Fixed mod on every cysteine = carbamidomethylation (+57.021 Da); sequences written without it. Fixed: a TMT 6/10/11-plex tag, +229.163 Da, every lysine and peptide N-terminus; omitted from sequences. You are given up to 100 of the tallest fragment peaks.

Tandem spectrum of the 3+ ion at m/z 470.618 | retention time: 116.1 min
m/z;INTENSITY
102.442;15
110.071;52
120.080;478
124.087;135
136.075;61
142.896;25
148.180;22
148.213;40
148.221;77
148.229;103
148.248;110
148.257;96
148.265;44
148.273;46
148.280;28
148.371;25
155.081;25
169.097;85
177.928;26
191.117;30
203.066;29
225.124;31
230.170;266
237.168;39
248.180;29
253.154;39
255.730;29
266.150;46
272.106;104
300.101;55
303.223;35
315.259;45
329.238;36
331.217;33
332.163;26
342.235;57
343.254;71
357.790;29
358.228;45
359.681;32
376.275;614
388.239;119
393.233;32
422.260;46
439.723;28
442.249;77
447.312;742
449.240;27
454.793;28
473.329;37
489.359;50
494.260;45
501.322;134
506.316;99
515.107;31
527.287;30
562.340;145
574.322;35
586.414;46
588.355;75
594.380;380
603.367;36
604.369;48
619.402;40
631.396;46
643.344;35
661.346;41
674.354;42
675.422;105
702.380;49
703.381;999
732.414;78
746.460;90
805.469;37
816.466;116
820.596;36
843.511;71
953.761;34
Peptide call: TGISDIFAK
Probability: 99%
PTMs: only the fixed ones; Formula: C59[13C]8H110N12[15N]2O18; Matched intensity: 56%; Cleavages seen: 8 of 8; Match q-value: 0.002; Measured neutral mass: 1408.832 Da; Stretches of unproven order: none
Fragment annotation: 703.381 -> b5, 447.312 -> y2, 376.275 -> y1, 120.080 -> immonium F, 594.380 -> y3, 230.170 -> intact tag, 501.322 -> b3, 388.239 -> b2, 816.466 -> b6, 588.355 -> b4, 805.469 -> y5-17, 473.329 -> a3, 303.223 -> a1, 331.217 -> b1, 203.066 -> int. SD

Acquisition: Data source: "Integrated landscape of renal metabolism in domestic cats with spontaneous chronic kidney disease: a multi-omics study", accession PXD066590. The sample was prepared from Felis catus. Sample details: material: kidney medulla. The peptides come from proteins digested with trypsin. Instrument | Orbitrap Fusion Lumos.